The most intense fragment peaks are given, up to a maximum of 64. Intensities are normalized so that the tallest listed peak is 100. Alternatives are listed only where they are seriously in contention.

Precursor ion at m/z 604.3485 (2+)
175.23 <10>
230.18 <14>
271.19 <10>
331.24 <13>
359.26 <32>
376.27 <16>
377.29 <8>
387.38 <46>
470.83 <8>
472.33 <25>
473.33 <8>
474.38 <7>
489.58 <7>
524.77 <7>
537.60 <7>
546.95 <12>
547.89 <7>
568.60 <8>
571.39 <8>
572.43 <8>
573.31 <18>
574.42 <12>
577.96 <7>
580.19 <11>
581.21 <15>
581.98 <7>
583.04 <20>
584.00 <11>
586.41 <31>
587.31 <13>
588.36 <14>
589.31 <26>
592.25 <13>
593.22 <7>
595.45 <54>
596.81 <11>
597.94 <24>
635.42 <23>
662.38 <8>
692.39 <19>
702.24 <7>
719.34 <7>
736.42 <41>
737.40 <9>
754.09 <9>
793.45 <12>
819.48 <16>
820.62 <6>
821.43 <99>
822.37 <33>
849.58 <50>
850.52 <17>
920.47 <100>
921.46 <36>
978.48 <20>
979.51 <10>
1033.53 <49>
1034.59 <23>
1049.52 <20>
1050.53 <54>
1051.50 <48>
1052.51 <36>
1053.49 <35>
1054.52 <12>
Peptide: [TMT6plex]-ELYGEVIR [0.99]
Mods: a TMT 6/10/11-plex tag on the N-terminus
Monoisotopic mass: 1206.6811 Da
Mass error: +1.1 ppm
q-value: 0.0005
Protein: Phosphatidylinositol 3,4,5-trisphosphate 5-phosphatase 1 (INPP5D, Q92835)
Taxon: Homo sapiens
Residues whose order the peaks leave open: none
Ion assignments: 175.23 y1 | 271.19 y2-17 | 331.24 a1 | 359.26 b1 | 387.38 y3 | 472.33 b2 | 473.33 b2 M+1 | 573.31 y5 | 595.45 prec-18^2 | 635.42 b3 | 692.39 b4 | 719.34 y6-17 | 736.42 y6 | 737.40 y6 M+1 | 793.45 a5 | 821.43 b5 | 822.37 b5 M+1 | 849.58 y7 | 850.52 y7 M+1 | 920.47 b6 | 921.46 b6 M+1 | 1033.53 b7 | 1034.59 b7 M+1

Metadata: Species of origin: Homo sapiens. Peptides were produced with trypsin as the protease. Method used for fragmentation: CID. The fragment scans are low resolution (about ±0.5 m/z).